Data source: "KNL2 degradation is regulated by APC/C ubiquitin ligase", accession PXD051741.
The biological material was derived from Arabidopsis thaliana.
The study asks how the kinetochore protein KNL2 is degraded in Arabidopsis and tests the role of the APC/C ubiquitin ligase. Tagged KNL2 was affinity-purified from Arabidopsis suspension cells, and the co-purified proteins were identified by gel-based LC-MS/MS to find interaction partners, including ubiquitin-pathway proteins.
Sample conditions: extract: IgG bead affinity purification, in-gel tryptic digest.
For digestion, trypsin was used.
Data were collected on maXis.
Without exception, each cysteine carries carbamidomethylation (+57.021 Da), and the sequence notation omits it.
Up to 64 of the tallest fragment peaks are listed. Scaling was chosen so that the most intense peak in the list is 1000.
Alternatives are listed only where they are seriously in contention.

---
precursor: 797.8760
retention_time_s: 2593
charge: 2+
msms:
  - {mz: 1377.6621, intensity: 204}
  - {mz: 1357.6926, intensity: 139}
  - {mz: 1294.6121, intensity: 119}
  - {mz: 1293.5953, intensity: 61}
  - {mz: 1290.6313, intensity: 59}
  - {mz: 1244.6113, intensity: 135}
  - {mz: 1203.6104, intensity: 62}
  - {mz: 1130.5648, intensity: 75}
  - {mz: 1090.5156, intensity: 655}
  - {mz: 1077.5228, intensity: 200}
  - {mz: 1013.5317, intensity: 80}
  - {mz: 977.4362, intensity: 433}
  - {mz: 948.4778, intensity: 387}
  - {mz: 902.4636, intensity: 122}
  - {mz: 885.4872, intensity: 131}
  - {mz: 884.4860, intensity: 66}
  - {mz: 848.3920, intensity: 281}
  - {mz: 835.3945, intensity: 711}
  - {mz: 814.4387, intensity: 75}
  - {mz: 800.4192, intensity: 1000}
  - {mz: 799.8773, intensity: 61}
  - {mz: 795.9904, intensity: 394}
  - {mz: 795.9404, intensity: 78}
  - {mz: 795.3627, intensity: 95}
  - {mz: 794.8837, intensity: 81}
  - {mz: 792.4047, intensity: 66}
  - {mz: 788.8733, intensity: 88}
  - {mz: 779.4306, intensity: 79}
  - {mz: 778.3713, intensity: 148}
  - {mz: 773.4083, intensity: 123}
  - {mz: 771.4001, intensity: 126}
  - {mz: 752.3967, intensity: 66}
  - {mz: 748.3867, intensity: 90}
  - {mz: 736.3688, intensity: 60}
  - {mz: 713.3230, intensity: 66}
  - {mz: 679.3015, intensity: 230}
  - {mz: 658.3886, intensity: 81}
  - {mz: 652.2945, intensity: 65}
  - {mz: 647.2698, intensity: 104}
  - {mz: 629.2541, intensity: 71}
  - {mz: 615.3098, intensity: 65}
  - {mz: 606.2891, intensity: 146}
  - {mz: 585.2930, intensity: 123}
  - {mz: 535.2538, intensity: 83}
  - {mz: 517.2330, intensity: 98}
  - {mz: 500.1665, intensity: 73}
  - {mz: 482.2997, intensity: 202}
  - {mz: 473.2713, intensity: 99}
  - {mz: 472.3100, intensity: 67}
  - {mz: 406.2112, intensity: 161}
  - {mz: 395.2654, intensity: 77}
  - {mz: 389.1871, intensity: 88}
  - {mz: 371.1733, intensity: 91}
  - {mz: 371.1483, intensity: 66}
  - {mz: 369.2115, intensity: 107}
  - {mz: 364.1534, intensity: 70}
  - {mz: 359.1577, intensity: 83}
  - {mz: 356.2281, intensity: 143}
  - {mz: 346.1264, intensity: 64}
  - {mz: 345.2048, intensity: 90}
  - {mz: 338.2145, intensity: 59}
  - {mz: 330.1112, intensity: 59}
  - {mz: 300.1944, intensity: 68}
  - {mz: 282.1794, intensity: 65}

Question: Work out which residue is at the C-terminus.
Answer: Arginine (R)

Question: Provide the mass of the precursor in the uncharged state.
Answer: 1593.737 Da, i.e. (m/z − 1.00728) × 2.

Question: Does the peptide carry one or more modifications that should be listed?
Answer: Yes, list oxidation on M11.

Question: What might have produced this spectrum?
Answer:
1. VAMSEELGVDM[+15.9949]EIR (prob. 0.99)

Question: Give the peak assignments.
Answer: y5 (679.3015) | y6 (778.3713) | y7 (835.3945) | y8 (948.4778) | y9 (1077.5228) | y11 (1293.5953) | b4 (389.1871) | b6 (647.2698) | y5-64 (615.3098) | y7-64 (771.4001) | y8-64 (884.4860) | b4-18 (371.1733) | b6-18 (629.2541) | parent-18^2 (788.8733) | internal SEE (346.1264)

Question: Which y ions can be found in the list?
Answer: y5, y6, y7, y8, y9 and y11.

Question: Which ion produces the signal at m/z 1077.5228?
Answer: You are looking at y9 at m/z 1077.5228, which corresponds to the last 9 residues (ELGVDMEIR), charge 1+.

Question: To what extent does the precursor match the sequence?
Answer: Compared with the calculated m/z (797.8762), the error amounts to -0.2 ppm.

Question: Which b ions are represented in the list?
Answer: b4 and b6.